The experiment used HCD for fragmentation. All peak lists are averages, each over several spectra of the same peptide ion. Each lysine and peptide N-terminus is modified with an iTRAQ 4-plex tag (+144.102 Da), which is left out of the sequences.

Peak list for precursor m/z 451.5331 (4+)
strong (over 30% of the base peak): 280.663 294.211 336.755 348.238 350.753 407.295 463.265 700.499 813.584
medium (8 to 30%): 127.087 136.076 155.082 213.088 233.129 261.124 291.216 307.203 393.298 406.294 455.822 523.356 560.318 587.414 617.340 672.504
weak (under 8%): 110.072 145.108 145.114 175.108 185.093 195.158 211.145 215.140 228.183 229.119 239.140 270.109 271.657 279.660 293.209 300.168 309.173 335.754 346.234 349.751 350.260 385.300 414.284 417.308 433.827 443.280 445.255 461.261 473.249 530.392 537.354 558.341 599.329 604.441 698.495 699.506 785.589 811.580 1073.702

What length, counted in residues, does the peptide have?
Peptide length = 13 residues.

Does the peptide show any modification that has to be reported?
No reportable modification.

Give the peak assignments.
291.216 -> y1 +K, 348.238 -> y2 +G, 463.265 -> y3 +D, 560.318 -> y4 +P, 280.663 -> y4++, 617.340 -> y5 +G, 309.173 -> y5++, 417.308 -> b1 +K, 530.392 -> b2 +L, 587.414 -> b3 +G, 294.211 -> b3++, 700.499 -> b4 +I, 350.753 -> b4++, 813.584 -> b5 +L, 407.295 -> b5++, 455.822 -> b6++ +P, 1073.702 -> b7 +Y, 537.354 -> b7++, 445.255 -> y3-H2O, 271.657 -> y4-H2O++, 599.329 -> y5-H2O, 300.168 -> y5-H2O++, 672.504 -> a4, 785.589 -> a5, 127.087 -> GP-CO internal, 155.082 -> GP internal, 185.093 -> PD-CO internal, 211.145 -> LP internal, 213.088 -> PD internal, 233.129 -> PY-CO internal, 261.124 -> PY internal, 270.109 -> GPD internal, 136.076 -> Imm-Y, 145.108 -> whole tag

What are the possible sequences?
1) KLGILPYLGPDGK (99%)

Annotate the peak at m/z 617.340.
m/z 617.340 = y5; the last 5 residues (GPDGK), charge 1+.